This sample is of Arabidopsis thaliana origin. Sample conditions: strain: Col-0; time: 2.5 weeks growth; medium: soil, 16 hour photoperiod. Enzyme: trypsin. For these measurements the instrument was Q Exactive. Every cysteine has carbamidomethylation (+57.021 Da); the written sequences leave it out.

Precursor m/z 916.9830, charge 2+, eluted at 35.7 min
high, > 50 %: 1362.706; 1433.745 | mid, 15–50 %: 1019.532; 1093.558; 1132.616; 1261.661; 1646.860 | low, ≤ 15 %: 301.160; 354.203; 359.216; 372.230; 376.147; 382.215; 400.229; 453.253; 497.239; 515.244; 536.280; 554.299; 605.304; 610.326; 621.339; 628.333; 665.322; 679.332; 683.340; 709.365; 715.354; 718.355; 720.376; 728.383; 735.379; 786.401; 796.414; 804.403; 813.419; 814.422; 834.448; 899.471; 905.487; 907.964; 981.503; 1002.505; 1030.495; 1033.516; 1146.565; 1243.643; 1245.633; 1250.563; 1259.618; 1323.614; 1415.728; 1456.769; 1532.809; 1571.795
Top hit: SVGGVATEINAVNYVSPR (confidence 99%)
Molecular formula: C79H129N23O27
Calculated monoisotopic mass: 1831.9428 Da
Precursor mass error: +4.7 ppm
Share of listed intensity explained: 75%
Source protein: Photosystem II CP43 reaction center protein (psbC, P56778)
Location: 406-423
Neutral mass: 1831.951 Da
Fragment annotation:
y13	1433.745
y12	1362.706
y9	1019.532
y10	1132.616
y11	1261.661
y16	1646.860
y6	735.379
y8	905.487
y13-18	1415.728
y7	834.448
b5-18	382.215
y5	621.339
y14	1532.809
y11-18	1243.643
b6-18	453.253
b8-18	683.340
y9-17	1002.505
b9-18	796.414
b7-18	554.299
b11-18	981.503
y6-17	718.355